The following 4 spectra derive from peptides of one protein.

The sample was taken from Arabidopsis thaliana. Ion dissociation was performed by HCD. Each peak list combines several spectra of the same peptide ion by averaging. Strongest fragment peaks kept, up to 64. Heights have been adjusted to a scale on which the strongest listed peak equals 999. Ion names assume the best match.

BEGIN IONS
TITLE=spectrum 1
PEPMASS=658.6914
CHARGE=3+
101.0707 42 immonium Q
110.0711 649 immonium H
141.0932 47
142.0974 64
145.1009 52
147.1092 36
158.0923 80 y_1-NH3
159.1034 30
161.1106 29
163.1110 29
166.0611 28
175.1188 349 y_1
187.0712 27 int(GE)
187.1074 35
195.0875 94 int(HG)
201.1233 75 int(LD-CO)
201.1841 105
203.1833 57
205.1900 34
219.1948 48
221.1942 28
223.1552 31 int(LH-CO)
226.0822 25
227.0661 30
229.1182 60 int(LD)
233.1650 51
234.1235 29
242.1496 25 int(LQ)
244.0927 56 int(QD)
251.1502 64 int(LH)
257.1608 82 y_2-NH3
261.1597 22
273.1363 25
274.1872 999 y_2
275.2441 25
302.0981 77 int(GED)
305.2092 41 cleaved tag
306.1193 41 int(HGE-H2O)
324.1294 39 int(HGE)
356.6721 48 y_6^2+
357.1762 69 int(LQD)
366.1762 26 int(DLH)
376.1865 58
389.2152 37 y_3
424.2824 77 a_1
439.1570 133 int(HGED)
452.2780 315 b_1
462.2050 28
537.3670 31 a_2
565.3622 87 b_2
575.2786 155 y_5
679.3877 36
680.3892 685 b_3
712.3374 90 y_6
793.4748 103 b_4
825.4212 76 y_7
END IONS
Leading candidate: (itraq8)-FLDILQDLHGEDVR, probability 0.99

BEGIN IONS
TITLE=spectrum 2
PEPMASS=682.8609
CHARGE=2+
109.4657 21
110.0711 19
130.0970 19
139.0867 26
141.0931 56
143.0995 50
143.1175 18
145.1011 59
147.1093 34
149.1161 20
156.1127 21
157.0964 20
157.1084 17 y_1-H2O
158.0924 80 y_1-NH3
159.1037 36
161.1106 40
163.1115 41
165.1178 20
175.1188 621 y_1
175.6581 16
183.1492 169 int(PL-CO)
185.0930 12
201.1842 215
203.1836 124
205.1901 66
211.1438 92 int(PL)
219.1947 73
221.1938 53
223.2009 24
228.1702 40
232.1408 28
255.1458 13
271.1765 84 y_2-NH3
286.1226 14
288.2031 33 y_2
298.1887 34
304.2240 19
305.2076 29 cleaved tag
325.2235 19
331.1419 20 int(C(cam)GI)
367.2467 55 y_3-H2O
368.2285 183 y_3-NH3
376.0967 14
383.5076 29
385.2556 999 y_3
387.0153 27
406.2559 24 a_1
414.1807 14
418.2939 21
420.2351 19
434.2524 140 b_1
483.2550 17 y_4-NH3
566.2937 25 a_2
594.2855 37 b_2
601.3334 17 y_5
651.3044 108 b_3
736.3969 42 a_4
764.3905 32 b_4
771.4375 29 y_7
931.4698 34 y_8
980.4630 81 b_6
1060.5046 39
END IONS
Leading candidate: (itraq8)-EC(cam)GITDPLR, probability 0.99

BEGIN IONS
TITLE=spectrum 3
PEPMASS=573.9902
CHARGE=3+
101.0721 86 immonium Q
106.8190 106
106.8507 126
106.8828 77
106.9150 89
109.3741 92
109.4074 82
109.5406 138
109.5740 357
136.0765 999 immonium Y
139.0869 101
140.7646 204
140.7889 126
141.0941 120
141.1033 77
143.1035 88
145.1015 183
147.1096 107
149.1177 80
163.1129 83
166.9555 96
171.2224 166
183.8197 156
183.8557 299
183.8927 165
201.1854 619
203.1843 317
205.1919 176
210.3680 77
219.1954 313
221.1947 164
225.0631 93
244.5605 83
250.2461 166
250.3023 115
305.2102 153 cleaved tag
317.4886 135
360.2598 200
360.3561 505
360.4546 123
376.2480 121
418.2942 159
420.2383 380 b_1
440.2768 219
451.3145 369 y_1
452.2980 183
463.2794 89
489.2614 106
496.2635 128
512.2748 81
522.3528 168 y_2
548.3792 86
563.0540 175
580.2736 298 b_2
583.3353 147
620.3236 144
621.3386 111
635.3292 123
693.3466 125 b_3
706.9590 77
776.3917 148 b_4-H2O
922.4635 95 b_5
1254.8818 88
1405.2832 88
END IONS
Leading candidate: (itraq8)-DC(cam)LTQLYAK(itraq8), probability 0.99

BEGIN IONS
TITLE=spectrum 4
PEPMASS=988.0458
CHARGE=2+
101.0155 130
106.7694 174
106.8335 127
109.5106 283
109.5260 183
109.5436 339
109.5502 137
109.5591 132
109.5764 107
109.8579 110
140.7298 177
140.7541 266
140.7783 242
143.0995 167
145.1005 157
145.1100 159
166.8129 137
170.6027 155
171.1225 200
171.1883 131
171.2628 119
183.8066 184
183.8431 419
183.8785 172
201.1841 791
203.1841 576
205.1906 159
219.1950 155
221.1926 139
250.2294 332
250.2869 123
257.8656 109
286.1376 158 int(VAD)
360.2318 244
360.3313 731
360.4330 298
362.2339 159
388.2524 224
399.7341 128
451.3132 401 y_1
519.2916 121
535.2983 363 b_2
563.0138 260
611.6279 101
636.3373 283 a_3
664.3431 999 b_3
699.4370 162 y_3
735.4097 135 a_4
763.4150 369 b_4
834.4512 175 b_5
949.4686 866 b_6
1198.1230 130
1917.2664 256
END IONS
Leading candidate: (itraq8)-TEEVADVLDTFK(itraq8), probability 0.99

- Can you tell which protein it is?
  Phosphoenolpyruvate carboxylase 2 (PPC2, Q5GM68).

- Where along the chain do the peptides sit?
  FLDILQDLHGEDVR (41-54), DCLTQLYAK (190-198), TEEVADVLDTFK (501-512), ECGITDPLR (545-553).

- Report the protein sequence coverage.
  They cover 44 of 963 residues (5%).